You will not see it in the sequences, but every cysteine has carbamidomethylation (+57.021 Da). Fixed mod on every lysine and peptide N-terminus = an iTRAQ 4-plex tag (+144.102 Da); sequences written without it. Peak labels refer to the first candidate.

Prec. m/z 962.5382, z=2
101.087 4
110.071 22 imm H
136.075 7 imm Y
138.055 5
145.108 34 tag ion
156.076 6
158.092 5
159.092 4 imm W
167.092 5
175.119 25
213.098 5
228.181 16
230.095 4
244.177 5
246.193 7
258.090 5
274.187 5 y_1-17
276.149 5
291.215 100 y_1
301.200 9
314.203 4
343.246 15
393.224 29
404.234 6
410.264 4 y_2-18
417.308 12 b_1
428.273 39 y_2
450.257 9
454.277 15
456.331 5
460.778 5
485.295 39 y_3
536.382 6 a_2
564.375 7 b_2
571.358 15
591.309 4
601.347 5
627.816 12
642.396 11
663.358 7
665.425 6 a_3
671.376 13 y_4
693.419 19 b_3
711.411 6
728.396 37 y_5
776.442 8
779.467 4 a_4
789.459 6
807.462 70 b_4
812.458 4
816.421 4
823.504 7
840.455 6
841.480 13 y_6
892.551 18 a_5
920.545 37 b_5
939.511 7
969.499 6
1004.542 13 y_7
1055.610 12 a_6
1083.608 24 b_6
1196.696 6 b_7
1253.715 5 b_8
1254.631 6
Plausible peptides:
  KFENIYIGWGHK: confident
Modifications: only the fixed ones
Monoisotopic mass: 1923.0732 Da
Explained intensity: 64%
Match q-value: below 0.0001
Precursor neutral mass: 1923.062 Da

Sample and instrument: Material from Mus musculus was analysed. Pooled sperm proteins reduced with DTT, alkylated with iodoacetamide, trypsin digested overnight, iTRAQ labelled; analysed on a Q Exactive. Sample details: material: sperm; itraq mix: Cmtm4 knockout and wild type. Peptides were produced with trypsin as the protease. Instrument: Q Exactive.